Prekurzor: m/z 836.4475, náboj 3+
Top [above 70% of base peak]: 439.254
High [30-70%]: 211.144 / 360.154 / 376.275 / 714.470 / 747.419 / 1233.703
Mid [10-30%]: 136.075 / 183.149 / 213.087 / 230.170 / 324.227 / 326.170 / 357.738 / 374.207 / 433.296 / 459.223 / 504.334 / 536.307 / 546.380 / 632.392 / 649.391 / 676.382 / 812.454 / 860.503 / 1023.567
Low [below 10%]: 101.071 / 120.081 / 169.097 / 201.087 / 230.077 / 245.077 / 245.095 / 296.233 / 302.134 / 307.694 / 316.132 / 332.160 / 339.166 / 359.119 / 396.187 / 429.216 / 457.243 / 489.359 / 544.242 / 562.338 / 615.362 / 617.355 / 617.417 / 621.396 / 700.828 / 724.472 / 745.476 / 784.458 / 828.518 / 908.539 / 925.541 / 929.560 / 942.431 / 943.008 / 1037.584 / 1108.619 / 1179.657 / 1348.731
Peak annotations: y1 = 376.28 | y2 = 489.36 | y3 = 546.38 | y4 = 617.42 | y5 = 714.47 | y5++ = 357.74 | y6 = 828.52 | y7 = 929.56 | b3 = 230.08 | b4 = 359.12 | Imm-F = 120.08 | Imm-Y = 136.08 | intact tag = 230.17
Suggested sequence: GGDELATAEIPIYTFTNPAGLK(tmt)
P(correct): 90%
Calculated mass: 2506.3158 Da
Precursor mass error: +1.9 ppm
Cleavages seen: 9 of 21
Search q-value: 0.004
Source protein: Flagellar basal-body rod protein FlgG (flgG, A0A6P1ZHV7)
Taxon: Oceanidesulfovibrio marinus
Neutral mass: 2506.321 Da
Residues whose order the peaks leave open: G1-D3, L5-F15

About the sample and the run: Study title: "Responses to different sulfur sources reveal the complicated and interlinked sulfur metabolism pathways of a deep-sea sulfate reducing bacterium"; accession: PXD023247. Derived from Oceanidesulfovibrio marinus. Conditions of this sample: run type: fraction series; strain: CS1; material: cells. Proteins were proteolysed with trypsin. Mass spectrometer: Q Exactive Plus. Fragmentation method: HCD.